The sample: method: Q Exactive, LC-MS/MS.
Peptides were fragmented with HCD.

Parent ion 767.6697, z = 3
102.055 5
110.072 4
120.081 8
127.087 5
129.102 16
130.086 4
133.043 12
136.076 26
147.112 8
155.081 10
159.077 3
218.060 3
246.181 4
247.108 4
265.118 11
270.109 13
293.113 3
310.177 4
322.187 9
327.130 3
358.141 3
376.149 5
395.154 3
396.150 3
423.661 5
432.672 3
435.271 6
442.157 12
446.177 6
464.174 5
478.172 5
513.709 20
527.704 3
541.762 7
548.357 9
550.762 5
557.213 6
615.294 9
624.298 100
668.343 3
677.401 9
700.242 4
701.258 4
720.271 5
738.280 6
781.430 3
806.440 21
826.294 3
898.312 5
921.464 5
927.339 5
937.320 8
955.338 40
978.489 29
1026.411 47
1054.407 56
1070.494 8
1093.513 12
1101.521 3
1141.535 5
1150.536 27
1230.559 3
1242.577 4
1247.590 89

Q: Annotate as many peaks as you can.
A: y2 = 322.187; y3 = 435.271; y4 = 548.357; y5 = 677.401; y6 = 806.440; y7 = 921.464; y8 = 978.489; y9 = 1093.513; y10 = 1150.536; y11 = 1247.590; y11²⁺ = 624.298; b3 = 446.177; b5 = 738.280; b6 = 898.312; b7 = 955.338; b7²⁺ = 478.172; b8 = 1054.407; b8²⁺ = 527.704; y11-NH3 = 1230.559; y11-H2O²⁺ = 615.294; b4-H2O = 557.213; b5-H2O = 720.271; b7-H2O = 937.320; a1 = 102.055; a7 = 927.339; a8 = 1026.411; internal-PG-CO = 127.087; internal-PG = 155.081; internal-C[Carbamidomethyl]G = 218.060; internal-EY-CO = 265.118; internal-PGD = 270.109; internal-EY = 293.113; internal-PGDG = 327.130; internal-PGDGD = 442.157; imm(F) = 120.081; imm(C(cam)) = 133.043; imm(Y) = 136.076

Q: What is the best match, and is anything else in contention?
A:
- EC[Carbamidomethyl]REYC[Carbamidomethyl]GVPGDGDEELLRF	99%

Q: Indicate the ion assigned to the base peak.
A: The signal at m/z 624.298 is annotated y11²⁺: the last 11 residues (PGDGDEELLRF), charge 2+.

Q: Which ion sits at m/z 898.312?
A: Identity of m/z 898.312: b6 - the first 6 residues (ECREYC), charge 1+.